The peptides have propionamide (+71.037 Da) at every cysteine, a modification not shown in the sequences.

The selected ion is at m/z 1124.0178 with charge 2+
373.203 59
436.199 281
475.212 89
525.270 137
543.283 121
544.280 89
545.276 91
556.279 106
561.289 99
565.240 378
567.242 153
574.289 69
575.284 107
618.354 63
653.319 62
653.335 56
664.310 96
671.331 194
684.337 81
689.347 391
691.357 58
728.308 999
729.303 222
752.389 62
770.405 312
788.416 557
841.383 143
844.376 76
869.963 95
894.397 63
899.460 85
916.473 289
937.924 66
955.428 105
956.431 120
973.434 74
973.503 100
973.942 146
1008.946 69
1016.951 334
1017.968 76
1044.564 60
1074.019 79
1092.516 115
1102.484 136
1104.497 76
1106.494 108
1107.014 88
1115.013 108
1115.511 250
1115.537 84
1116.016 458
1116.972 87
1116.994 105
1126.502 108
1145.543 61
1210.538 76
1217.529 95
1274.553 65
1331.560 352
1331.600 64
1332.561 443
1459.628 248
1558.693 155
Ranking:
#1 TISASTQVQGGDFNLYENM(ox)R (secure, 99%)
Formula: C94H147N27O35S
Calculated monoisotopic mass: 2246.0274 Da
Mass error: -2.8 ppm
Share of listed intensity explained: 72%
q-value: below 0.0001
Species: Homo sapiens
Neutral mass: 2246.021 Da
Annotation: 436.199 is y3; 565.240 is y4; 728.308 is y5; 841.383 is y6; 955.428 is y7; 1102.484 is y8; 1217.529 is y9; 1274.553 is y10; 1331.560 is y11; 1459.628 is y12; 1558.693 is y13; 894.397 is y15++; 937.924 is y16++; 973.434 is y17++; 1016.951 is y18++; 373.203 is b4; 561.289 is b6; 689.347 is b7; 788.416 is b8; 916.473 is b9; 973.503 is b10; 1145.543 is b12; 664.310 is y5-CH4SO; 543.283 is b6-H2O; 671.331 is b7-H2O; 770.405 is b8-H2O; 899.460 is b9-NH3; 1115.013 is precursor-H2O++; 1115.511 is precursor-NH3++; 956.431 is y7 isotope; 973.942 is y17++ isotope; 1116.016 is precursor-NH3++ isotope; 1332.561 is y11 isotope

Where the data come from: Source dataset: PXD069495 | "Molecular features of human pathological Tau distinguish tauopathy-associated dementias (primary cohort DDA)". Taxonomy: Homo sapiens. The sample: material: cerebral cortex; clinical group: Alzheimer disease; extract: sarkosyl-insoluble fraction. The digesting enzyme was trypsin. Spectrometer: timsTOF Pro.